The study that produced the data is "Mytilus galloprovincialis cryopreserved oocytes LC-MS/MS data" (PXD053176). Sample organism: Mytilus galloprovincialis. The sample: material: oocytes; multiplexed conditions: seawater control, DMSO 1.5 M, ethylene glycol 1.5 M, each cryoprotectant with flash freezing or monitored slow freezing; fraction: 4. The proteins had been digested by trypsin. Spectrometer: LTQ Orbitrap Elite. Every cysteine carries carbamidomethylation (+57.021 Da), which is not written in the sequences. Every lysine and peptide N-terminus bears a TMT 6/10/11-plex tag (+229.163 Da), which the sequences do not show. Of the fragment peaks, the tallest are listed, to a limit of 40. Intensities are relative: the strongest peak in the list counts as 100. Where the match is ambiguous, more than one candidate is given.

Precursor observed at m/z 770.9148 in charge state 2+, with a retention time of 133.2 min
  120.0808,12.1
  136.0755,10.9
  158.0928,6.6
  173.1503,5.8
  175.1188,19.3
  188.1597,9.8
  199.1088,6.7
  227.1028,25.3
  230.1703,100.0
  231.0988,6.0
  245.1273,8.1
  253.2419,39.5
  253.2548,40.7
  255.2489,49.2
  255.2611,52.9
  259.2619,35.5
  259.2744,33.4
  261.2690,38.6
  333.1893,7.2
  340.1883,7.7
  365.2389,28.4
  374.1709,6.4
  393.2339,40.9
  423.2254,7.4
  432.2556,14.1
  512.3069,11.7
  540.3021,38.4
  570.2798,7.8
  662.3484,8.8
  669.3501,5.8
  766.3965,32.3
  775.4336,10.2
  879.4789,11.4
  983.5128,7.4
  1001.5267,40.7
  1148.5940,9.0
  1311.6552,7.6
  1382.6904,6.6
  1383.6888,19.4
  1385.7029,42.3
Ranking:
- YFPEITEVASR (confidence 99%)
Chemical formula: C68[13C]4H110N15[15N]O21; Calculated mass: 1539.8136 Da; Explained intensity: 51%; Bonds covered: 7 of 10; Protein match: DNA helicase MCM9 (MGAL_10B007533, A0A8B6C0A4); Position in protein: 31-41; Measured neutral mass: 1539.815 Da; Residues the ladder does not order: P3-E4, T6-E7, A9-S10
Fragment matches:
  120.0808,12.1 (F immonium)
  136.0755,10.9 (Y immonium)
  158.0928,6.6 (y1-NH3+)
  173.1503,5.8 (?)
  175.1188,19.3 (y1+)
  188.1597,9.8 (?)
  199.1088,6.7 (?)
  227.1028,25.3 (?)
  230.1703,100.0 (cleaved tag)
  231.0988,6.0 (?)
  245.1273,8.1 (y2-NH3+)
  253.2419,39.5 (?)
  253.2548,40.7 (?)
  255.2489,49.2 (?)
  255.2611,52.9 (?)
  259.2619,35.5 (?)
  259.2744,33.4 (?)
  261.2690,38.6 (?)
  333.1893,7.2 (y3+)
  340.1883,7.7 (int(PEI))
  365.2389,28.4 (a1+)
  374.1709,6.4 (int(FPE))
  393.2339,40.9 (b1+)
  423.2254,7.4 (?)
  432.2556,14.1 (y4+)
  512.3069,11.7 (a2+)
  540.3021,38.4 (b2+)
  570.2798,7.8 (int(PEITE))
  662.3484,8.8 (y6+)
  669.3501,5.8 (int(PEITEV))
  766.3965,32.3 (b4+)
  775.4336,10.2 (y7+)
  879.4789,11.4 (b5+)
  983.5128,7.4 (y9-H2O+)
  1001.5267,40.7 (y9+)
  1148.5940,9.0 (y10+)
  1311.6552,7.6 (?)
  1382.6904,6.6 (?)
  1383.6888,19.4 (?)
  1385.7029,42.3 (?)